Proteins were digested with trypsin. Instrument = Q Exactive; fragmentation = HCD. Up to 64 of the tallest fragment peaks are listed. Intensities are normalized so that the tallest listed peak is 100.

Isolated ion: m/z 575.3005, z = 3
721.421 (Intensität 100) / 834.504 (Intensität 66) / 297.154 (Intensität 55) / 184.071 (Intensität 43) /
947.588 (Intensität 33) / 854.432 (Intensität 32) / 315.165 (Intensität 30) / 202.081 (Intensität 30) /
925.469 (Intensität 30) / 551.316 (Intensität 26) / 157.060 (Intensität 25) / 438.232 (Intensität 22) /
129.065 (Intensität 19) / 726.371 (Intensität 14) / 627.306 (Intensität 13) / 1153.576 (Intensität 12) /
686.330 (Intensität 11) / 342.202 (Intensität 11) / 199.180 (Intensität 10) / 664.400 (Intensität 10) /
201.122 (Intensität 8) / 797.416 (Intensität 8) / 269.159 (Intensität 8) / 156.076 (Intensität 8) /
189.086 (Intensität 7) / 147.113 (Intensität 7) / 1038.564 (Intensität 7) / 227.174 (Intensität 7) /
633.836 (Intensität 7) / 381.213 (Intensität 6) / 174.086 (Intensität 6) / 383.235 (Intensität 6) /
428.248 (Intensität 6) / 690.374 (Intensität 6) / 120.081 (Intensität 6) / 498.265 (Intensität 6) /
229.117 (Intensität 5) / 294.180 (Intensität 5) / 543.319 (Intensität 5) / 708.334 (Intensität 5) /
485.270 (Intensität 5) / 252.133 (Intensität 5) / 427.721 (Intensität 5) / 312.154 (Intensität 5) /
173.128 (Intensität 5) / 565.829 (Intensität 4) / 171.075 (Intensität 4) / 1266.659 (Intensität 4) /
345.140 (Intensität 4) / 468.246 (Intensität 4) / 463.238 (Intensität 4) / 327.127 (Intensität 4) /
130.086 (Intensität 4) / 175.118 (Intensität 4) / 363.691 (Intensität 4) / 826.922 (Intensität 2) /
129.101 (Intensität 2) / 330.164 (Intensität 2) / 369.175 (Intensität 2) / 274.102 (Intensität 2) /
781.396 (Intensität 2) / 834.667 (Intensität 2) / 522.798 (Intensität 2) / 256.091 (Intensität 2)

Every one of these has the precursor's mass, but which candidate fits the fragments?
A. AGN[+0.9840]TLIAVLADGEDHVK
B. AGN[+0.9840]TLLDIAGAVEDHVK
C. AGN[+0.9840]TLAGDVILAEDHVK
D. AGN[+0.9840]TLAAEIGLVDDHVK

Candidate B.

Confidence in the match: very high
Explained peaks: 147.11: y1, 383.24: y3, 498.27: y4, 627.31: y5, 726.37: y6, 363.69: y6++, 797.42: y7, 854.43: y8, 427.72: y8++, 925.47: y9, 463.24: y9++, 1038.56: y10, 1153.58: y11, 1266.66: y12, 633.84: y12++, 690.37: y13++, 826.92: y16++, 129.07: b2, 345.14: b4, 686.33: b7, 129.10: y1-H2O, 130.09: y1-NH3, 327.13: b4-H2O, 781.40: b8-H2O, 256.09: internal GN[+0.9840]T-H2O, 274.10: internal GN[+0.9840]T, 312.15: internal N[+0.9840]TL-H2O, 330.16: internal N[+0.9840]TL, 342.20: internal LLD